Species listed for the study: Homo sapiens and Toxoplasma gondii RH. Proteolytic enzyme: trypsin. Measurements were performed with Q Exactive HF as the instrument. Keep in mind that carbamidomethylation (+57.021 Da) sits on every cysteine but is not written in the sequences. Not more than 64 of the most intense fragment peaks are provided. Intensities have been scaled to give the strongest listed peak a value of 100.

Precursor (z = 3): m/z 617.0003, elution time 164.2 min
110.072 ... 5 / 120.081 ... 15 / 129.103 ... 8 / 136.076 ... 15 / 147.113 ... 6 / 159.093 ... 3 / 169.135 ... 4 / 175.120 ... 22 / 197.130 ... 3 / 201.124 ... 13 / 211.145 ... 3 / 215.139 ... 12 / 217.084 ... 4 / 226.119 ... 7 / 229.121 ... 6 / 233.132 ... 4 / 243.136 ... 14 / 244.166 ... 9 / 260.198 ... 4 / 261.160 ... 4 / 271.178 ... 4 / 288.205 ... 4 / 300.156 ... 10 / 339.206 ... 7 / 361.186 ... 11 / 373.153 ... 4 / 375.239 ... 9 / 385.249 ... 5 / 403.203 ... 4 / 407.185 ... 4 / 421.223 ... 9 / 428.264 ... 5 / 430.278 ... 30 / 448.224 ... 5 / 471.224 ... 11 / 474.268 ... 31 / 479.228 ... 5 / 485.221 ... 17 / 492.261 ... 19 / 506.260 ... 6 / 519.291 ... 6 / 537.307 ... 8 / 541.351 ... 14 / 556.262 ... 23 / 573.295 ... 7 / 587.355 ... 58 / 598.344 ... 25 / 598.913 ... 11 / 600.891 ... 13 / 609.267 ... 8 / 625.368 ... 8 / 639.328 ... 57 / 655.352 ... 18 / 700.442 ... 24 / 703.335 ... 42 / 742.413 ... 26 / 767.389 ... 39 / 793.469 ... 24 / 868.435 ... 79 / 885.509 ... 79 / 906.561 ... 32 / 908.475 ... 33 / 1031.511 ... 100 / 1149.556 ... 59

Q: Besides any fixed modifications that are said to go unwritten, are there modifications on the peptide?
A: Nope.

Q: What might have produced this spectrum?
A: IEVEEHNLGQILLADR 0.99

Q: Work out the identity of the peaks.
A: [(885.509, "y8"), (868.435, "y15++"), (1149.556, "b10"), (587.355, "y5"), (474.268, "y4"), (700.442, "y6"), (175.120, "y1"), (243.136, "b2"), (215.139, "a2"), (361.186, "y3"), (300.156, "int(LAD)"), (229.121, "y4-NH3++"), (110.072, "immonium H")]

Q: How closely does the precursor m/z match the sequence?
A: Theory gives m/z 616.9987; the error is then +2.7 ppm.